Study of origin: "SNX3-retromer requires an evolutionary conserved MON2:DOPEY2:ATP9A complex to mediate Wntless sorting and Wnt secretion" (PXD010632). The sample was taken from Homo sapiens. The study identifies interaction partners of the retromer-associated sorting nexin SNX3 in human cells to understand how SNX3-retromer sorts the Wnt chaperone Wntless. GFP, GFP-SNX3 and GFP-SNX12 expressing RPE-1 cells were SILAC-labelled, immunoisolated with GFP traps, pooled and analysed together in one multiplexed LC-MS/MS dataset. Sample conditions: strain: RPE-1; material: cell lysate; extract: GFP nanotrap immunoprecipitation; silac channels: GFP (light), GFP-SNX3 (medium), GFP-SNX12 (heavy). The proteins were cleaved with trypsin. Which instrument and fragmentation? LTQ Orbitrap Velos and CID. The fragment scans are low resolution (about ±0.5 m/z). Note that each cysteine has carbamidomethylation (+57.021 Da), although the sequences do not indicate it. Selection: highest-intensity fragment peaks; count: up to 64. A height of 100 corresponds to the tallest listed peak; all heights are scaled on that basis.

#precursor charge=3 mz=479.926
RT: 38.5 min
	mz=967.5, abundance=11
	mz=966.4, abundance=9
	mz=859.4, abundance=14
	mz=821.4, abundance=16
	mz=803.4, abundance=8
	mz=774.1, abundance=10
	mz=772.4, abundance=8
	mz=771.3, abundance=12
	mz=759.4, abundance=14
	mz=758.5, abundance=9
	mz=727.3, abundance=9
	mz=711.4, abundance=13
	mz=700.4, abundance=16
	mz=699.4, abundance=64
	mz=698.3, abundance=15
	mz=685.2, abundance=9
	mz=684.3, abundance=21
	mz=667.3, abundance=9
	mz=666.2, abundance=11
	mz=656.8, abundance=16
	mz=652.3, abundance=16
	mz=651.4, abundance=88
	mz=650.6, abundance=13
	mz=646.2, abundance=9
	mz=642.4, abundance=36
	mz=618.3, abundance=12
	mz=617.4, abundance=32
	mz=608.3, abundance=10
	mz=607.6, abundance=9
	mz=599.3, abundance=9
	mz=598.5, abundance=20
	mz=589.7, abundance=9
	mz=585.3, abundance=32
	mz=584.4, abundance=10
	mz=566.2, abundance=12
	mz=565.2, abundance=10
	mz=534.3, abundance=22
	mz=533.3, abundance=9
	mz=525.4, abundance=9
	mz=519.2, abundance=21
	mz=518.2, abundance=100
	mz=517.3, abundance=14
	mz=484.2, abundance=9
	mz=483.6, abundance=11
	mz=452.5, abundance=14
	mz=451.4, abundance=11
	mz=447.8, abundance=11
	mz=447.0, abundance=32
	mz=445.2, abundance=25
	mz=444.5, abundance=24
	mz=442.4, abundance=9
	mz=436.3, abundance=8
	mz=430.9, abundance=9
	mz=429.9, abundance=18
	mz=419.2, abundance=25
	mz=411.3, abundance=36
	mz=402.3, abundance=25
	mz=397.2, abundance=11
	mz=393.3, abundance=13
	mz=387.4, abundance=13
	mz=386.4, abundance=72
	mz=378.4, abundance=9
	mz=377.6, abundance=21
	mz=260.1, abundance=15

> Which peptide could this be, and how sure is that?
#1 K[Label:13C(6)15N(2)]SFTPDHVVYAR[Label:13C(6)15N(4)] [near certain]

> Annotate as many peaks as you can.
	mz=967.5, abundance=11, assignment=?
	mz=966.4, abundance=9, assignment=y8
	mz=859.4, abundance=14, assignment=?
	mz=821.4, abundance=16, assignment=b7
	mz=803.4, abundance=8, assignment=b7-H2O
	mz=774.1, abundance=10, assignment=?
	mz=772.4, abundance=8, assignment=?
	mz=771.3, abundance=12, assignment=?
	mz=759.4, abundance=14, assignment=?
	mz=758.5, abundance=9, assignment=?
	mz=727.3, abundance=9, assignment=?
	mz=711.4, abundance=13, assignment=?
	mz=700.4, abundance=16, assignment=?
	mz=699.4, abundance=64, assignment=?
	mz=698.3, abundance=15, assignment=?
	mz=685.2, abundance=9, assignment=b6 isotope
	mz=684.3, abundance=21, assignment=b6
	mz=667.3, abundance=9, assignment=?
	mz=666.2, abundance=11, assignment=?
	mz=656.8, abundance=16, assignment=?
	mz=652.3, abundance=16, assignment=?
	mz=651.4, abundance=88, assignment=y11 2+
	mz=650.6, abundance=13, assignment=?
	mz=646.2, abundance=9, assignment=?
	mz=642.4, abundance=36, assignment=y11-H2O 2+
	mz=618.3, abundance=12, assignment=y5 isotope
	mz=617.4, abundance=32, assignment=y5
	mz=608.3, abundance=10, assignment=y10 2+
	mz=607.6, abundance=9, assignment=?
	mz=599.3, abundance=9, assignment=?
	mz=598.5, abundance=20, assignment=?
	mz=589.7, abundance=9, assignment=?
	mz=585.3, abundance=32, assignment=?
	mz=584.4, abundance=10, assignment=?
	mz=566.2, abundance=12, assignment=?
	mz=565.2, abundance=10, assignment=?
	mz=534.3, abundance=22, assignment=y9 2+
	mz=533.3, abundance=9, assignment=?
	mz=525.4, abundance=9, assignment=?
	mz=519.2, abundance=21, assignment=y4 isotope
	mz=518.2, abundance=100, assignment=y4
	mz=517.3, abundance=14, assignment=?
	mz=484.2, abundance=9, assignment=y8 2+
	mz=483.6, abundance=11, assignment=?
	mz=452.5, abundance=14, assignment=?
	mz=451.4, abundance=11, assignment=?
	mz=447.8, abundance=11, assignment=?
	mz=447.0, abundance=32, assignment=?
	mz=445.2, abundance=25, assignment=?
	mz=444.5, abundance=24, assignment=?
	mz=442.4, abundance=9, assignment=?
	mz=436.3, abundance=8, assignment=?
	mz=430.9, abundance=9, assignment=?
	mz=429.9, abundance=18, assignment=?
	mz=419.2, abundance=25, assignment=y3
	mz=411.3, abundance=36, assignment=b7 2+
	mz=402.3, abundance=25, assignment=?
	mz=397.2, abundance=11, assignment=?
	mz=393.3, abundance=13, assignment=?
	mz=387.4, abundance=13, assignment=?
	mz=386.4, abundance=72, assignment=?
	mz=378.4, abundance=9, assignment=?
	mz=377.6, abundance=21, assignment=?
	mz=260.1, abundance=15, assignment=?